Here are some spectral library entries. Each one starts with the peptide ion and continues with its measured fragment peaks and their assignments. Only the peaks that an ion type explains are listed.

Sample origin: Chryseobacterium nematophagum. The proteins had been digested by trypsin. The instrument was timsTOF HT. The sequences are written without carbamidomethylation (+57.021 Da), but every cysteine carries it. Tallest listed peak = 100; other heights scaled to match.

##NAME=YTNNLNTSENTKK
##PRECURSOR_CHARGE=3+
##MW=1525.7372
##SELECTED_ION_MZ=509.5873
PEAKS
moz:237.123; intensity:8; ann:a2+
moz:265.116; intensity:6; ann:b2+
moz:330.141; intensity:12; ann:int. TNN
moz:342.179; intensity:8; ann:int. NNL
moz:443.223; intensity:15; ann:int. TNNL
moz:465.212; intensity:6; ann:a4+
moz:476.180; intensity:7; ann:b4-NH3+
moz:490.297; intensity:23; ann:y4+
moz:493.203; intensity:21; ann:b4+
moz:578.291; intensity:14; ann:a5+
moz:589.257; intensity:11; ann:b5-NH3+
moz:606.290; intensity:28; ann:b5+
moz:619.342; intensity:45; ann:y5+
moz:622.807; intensity:21; ann:y11-H2O++
moz:673.342; intensity:12; ann:y12-H2O++
moz:673.830; intensity:21; ann:y12-NH3++
moz:688.365; intensity:7; ann:y6-H2O+
moz:703.298; intensity:6; ann:b6-NH3+
moz:706.375; intensity:99; ann:y6+
moz:720.328; intensity:14; ann:b6+
moz:789.411; intensity:7; ann:y7-H2O+
moz:807.421; intensity:89; ann:y7+
moz:821.386; intensity:6; ann:b7+
moz:903.446; intensity:40; ann:y8-H2O+
moz:921.465; intensity:94; ann:y8+
moz:1017.509; intensity:6; ann:y9-NH3+
moz:1034.547; intensity:30; ann:y9+
moz:1130.570; intensity:8; ann:y10-H2O+
moz:1131.570; intensity:13; ann:y10-NH3+
moz:1148.595; intensity:37; ann:y10+
moz:1244.611; intensity:41; ann:y11-H2O+
moz:1262.635; intensity:70; ann:y11+
moz:1346.656; intensity:45; ann:y12-NH3+
moz:1363.684; intensity:100; ann:y12+
//
Confidence: near certain

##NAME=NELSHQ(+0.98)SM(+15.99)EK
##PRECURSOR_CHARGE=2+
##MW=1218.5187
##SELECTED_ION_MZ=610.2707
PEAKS
moz:244.095; intensity:12; ann:b2+
moz:357.175; intensity:26; ann:b3+
moz:388.672; intensity:11; ann:y6++
moz:444.206; intensity:16; ann:b4+
moz:446.226; intensity:10; ann:y4-CH4SO+
moz:488.729; intensity:24; ann:y8++
moz:510.224; intensity:10; ann:y4+
moz:553.240; intensity:12; ann:y9++
moz:575.266; intensity:11; ann:y5-CH4SO+
moz:578.268; intensity:51; ann:prec-CH4SO++
moz:581.263; intensity:15; ann:b5+
moz:601.262; intensity:50; ann:prec-H2O++
moz:621.257; intensity:15; ann:y5-H2O+
moz:639.267; intensity:28; ann:y5+
moz:710.310; intensity:11; ann:b6+
moz:776.323; intensity:29; ann:y6+
moz:799.358; intensity:36; ann:y7-CH4SO+
moz:845.345; intensity:14; ann:y7-H2O+
moz:863.359; intensity:100; ann:y7+
moz:912.441; intensity:22; ann:y8-CH4SO+
moz:958.428; intensity:15; ann:y8-H2O+
moz:976.434; intensity:66; ann:y8+
moz:1073.415; intensity:14; ann:b9+
moz:1087.487; intensity:35; ann:y9-H2O+
moz:1105.494; intensity:23; ann:y9+
//
Confidence: near certain